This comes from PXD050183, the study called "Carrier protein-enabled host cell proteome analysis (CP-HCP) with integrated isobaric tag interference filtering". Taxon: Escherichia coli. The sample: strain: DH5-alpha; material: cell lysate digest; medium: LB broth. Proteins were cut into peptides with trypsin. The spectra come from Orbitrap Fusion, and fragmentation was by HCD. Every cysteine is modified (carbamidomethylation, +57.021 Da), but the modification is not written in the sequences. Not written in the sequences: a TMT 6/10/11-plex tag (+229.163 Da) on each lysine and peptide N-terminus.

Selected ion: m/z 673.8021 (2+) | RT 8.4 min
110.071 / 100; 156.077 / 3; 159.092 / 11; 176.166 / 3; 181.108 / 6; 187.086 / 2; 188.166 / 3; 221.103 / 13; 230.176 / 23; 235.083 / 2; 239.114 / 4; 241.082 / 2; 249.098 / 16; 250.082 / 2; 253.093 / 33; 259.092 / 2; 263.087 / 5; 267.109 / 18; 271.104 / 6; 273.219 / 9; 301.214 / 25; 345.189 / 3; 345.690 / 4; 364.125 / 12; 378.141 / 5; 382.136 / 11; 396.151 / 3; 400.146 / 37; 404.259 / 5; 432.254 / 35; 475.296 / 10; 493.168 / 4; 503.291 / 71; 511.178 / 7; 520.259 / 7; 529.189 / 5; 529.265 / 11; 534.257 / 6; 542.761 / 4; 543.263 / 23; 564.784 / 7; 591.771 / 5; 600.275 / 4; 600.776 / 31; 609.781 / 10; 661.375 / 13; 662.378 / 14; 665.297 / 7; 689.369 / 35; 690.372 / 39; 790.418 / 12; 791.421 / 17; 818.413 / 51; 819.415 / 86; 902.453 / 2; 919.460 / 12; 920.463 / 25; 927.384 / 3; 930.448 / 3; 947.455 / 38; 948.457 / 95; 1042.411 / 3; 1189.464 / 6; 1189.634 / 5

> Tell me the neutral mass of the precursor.
Multiplying (m/z − 1.00728) by 2 gives a neutral mass of 1345.590 Da.

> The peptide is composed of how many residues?
9 amino acid residues.

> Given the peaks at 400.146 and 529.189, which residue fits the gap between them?
They sit 129.043 apart, and that matches glutamate (E) (residue mass 129.043).

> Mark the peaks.
263.09 y2, 400.15 y3, 529.19 y4, 301.21 b1, 432.25 b2, 503.29 b3, 689.37 b4, 818.41 b5, 947.46 b6, 542.76 b7++, 600.28 b8++, 382.14 y3-H2O, 511.18 y4-H2O, 273.22 a1, 404.26 a2, 475.30 a3, 661.38 a4, 790.42 a5, 919.46 a6, 665.30 precursor-NH3++, 239.11 EH-CO internal, 241.08 EE-H2O internal, 249.10 EH-H2O internal, 253.09 HD internal, 259.09 EE internal, 267.11 EH internal, 378.14 EEH-H2O internal, 396.15 EEH internal, 110.07 immonium H, 159.09 immonium W

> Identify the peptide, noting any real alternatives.
1. AMAWEEHDE (99%)

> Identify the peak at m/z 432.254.
m/z 432.254: b2, the first 2 residues (AM), charge 1+.

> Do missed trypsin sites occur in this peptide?
No site was missed.

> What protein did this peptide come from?
Glycerol kinase (glpK, P0A6F4), residues 494 to 502.

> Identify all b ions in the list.
b1, b2, b3, b4, b5, b6, b7 and b8.